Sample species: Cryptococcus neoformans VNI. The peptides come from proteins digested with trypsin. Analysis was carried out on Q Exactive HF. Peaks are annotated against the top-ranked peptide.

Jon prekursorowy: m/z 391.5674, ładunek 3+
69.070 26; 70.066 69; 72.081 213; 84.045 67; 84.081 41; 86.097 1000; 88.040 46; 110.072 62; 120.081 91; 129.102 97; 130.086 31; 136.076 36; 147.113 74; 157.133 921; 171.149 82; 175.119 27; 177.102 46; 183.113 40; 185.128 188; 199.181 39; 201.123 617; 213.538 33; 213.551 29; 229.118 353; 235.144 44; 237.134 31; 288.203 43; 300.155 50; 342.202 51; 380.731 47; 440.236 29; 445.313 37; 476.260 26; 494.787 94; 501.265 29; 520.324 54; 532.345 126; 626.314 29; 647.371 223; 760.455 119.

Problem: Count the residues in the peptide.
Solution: Residues: 11.

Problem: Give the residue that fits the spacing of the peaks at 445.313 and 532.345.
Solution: A gap of 87.032 fits serine (S), residue mass 87.032.

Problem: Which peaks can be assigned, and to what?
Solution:
y1	147.113
y4	445.313
y5	532.345
y6	647.371
y7	760.455
y7(2+)	380.731
y9(2+)	494.787
b2	185.128
b3	300.155
y1-18	129.102
y1-17	130.086
a2	157.133
ID-28 internal	201.123
ID internal	229.118
IDL internal	342.202
immonium K-17	84.081
immonium L/I	86.097
immonium D	88.040

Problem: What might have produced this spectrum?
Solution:
1) AIDLLDSGKIK (prob. 0.99)

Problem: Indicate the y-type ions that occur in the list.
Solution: y1, y4, y5, y6, y7 and y9.

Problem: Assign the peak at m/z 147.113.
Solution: m/z 147.113 is identified as y1, representing the last residue (K), charge 1+.

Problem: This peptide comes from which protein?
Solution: Chlorophyll synthesis pathway protein BchC (CNAG_01558, J9VU15), residues 302 to 312.